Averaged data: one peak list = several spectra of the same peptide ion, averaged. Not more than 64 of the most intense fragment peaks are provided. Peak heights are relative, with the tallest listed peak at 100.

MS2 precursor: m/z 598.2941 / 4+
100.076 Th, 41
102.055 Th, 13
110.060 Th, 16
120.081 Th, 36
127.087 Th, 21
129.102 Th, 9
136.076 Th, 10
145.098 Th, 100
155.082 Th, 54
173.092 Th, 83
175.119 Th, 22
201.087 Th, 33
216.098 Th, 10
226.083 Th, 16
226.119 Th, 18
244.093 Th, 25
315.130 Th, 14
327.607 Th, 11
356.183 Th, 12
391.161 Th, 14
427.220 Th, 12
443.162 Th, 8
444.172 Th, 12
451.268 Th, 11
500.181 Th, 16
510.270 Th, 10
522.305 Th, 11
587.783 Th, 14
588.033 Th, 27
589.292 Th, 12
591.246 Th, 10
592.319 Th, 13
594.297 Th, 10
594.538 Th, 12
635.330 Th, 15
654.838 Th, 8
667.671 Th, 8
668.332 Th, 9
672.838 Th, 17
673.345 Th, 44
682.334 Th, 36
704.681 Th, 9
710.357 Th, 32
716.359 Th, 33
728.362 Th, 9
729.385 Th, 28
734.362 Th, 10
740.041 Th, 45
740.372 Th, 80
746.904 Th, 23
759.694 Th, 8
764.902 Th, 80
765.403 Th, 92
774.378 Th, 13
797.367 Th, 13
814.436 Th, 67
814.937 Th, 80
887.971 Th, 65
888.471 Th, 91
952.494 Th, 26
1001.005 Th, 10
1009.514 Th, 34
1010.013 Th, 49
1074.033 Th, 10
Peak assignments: 145.098 -> a2; 765.403 -> b14-NH3++; 888.471 -> y15++ isotope; 173.092 -> b2; 764.902 -> y13++; 740.372 -> y19+++ isotope; 814.937 -> y14++ isotope; 814.436 -> y14++; 887.971 -> y15++; 155.082 -> b2-H2O; 1010.013 -> y17++ isotope; 740.041 -> y19+++; 673.345 -> y17+++; 120.081 -> F immonium; 1009.514 -> y17++; 716.359 -> y18+++; 201.087 -> internal AE; 952.494 -> y16++; 244.093 -> internal EN; 226.119 -> b3-H2O; 226.083 -> internal EN-H2O; 635.330 -> y16+++; 391.161 -> internal NEF; 315.130 -> internal AEN; 102.055 -> E immonium; 592.319 -> y15+++; 136.076 -> Y immonium; 1074.033 -> y18++; 216.098 -> internal EN-CO; 510.270 -> y13+++; 1001.005 -> y17-NH3++; 129.102 -> y1-H2O
Candidates:
* TAAENEFVTLKKDVDSAYM(+15.99)NK, probability 90%
Monoisotopic mass: 2389.1471 Da
Explained intensity: 72%
Bond coverage: 7 of 20
Protein: Keratin, type II cytoskeletal 3 (KRT3, P12035)
Position in protein: 298-318
Species: Homo sapiens
Order not shown by the fragments: T1-A2, T9-K21

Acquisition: Organism: Homo sapiens. Fragmentation: HCD.